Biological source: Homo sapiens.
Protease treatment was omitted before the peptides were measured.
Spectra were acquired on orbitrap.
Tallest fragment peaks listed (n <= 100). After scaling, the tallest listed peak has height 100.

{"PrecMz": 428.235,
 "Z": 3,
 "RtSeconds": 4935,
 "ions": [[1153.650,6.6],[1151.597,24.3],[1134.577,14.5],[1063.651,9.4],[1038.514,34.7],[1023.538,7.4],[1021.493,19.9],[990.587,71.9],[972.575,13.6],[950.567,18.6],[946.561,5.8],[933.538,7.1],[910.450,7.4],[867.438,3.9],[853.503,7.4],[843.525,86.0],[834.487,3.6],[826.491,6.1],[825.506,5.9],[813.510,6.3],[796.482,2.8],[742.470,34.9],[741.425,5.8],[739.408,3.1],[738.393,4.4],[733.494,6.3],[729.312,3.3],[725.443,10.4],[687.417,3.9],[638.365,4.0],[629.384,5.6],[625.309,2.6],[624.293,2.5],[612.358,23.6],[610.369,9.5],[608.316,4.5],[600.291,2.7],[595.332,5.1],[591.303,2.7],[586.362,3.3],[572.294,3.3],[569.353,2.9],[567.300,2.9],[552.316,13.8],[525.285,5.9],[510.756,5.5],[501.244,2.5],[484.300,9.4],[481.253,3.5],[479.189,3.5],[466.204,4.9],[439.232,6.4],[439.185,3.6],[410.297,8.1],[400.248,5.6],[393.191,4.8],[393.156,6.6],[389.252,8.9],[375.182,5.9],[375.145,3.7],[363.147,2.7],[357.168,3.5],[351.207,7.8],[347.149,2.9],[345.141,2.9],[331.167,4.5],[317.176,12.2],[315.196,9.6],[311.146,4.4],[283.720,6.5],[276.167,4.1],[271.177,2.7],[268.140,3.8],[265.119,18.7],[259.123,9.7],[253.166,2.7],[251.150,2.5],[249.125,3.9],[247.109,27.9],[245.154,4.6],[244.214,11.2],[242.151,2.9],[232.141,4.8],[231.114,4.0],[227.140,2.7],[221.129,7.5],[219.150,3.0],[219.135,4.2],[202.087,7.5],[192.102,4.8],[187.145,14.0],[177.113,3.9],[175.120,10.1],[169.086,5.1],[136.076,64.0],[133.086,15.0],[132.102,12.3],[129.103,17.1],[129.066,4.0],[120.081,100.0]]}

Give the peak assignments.
175.120: y1 +R
232.141: y2 +G
629.384: y5 +QIR
315.196: y5^2
742.470: y6 +L
843.525: y7 +T
990.587: y8 +F
1153.650: y9 +Y
484.300: y4-NH3
612.358: y5-NH3
725.443: y6-NH3
825.506: y7-H2O
826.491: y7-NH3
972.575: y8-H2O
265.119: a2
221.129: int FT-CO
231.114: int FT-H2O
242.151: int LQ
249.125: int FT
120.081: imm. F
136.076: imm. Y

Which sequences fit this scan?
- EYFTLQIRGR, very strong, 99%
Apparently also in the isolation window: MQREWYTRI, charge 3, m/z 428.22; its peaks: y1 132.102, y3 389.252, y4 552.316, y5 738.393, y6 867.438, y7 1023.538, y8 1151.597